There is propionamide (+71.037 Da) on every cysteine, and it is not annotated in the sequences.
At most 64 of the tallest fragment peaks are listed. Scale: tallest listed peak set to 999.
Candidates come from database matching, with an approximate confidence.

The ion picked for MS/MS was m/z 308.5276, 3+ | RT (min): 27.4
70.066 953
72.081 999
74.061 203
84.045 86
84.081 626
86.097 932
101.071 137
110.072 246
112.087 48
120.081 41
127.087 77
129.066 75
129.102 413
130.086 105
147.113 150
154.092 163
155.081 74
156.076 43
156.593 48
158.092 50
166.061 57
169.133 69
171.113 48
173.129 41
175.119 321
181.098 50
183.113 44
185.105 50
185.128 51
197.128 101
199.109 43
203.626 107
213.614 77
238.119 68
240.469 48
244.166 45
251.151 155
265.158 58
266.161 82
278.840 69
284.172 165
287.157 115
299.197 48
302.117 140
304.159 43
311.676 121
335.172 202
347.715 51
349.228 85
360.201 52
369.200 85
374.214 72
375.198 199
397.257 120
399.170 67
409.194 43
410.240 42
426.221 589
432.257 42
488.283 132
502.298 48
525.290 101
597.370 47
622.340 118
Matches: {"KTPTVIHK": 0.99}
Precursor error: +1.0 ppm
Share of listed intensity explained: 56%
Cleavages seen: 5 of 7
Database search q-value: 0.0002
Organism: Homo sapiens
Observed mass: 922.561 Da
Explained peaks:
70.066 953 P immonium
72.081 999 V immonium
74.061 203 y1^2
84.045 86 ?
84.081 626 K-NH3 immonium
86.097 932 L/I immonium
101.071 137 ?
110.072 246 H immonium
112.087 48 ?
120.081 41 ?
127.087 77 ?
129.066 75 ?
129.102 413 y1-H2O
130.086 105 y1-NH3
147.113 150 y1
154.092 163 ?
155.081 74 ?
156.076 43 ?
156.593 48 ?
158.092 50 ?
166.061 57 ?
169.133 69 ?
171.113 48 TP-CO internal
173.129 41 ?
175.119 321 ?
181.098 50 TP-H2O internal
183.113 44 ?
185.105 50 ?
185.128 51 ?
197.128 101 ?
199.109 43 TP internal
203.626 107 ?
213.614 77 ?
238.119 68 ?
240.469 48 ?
244.166 45 ?
251.151 155 IH internal
265.158 58 ?
266.161 82 y2-H2O
278.840 69 ?
284.172 165 y2
287.157 115 ?
299.197 48 ?
302.117 140 ?
304.159 43 ?
311.676 121 ?
335.172 202 ?
347.715 51 y6^2
349.228 85 ?
360.201 52 ?
369.200 85 ?
374.214 72 ?
375.198 199 ?
397.257 120 y3
399.170 67 ?
409.194 43 ?
410.240 42 b4-H2O
426.221 589 ?
432.257 42 ?
488.283 132 ?
502.298 48 ?
525.290 101 ?
597.370 47 y5
622.340 118 ?

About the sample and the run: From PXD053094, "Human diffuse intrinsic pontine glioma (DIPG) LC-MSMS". This sample is of Homo sapiens origin. Sample conditions: material: anti-Flag immunoprecipitate from whole-cell lysate; extract: Flag affinity pull-down, SDS-PAGE gel bands. The proteins had been digested by trypsin. Instrument: Q Exactive HF (fragmentation by HCD).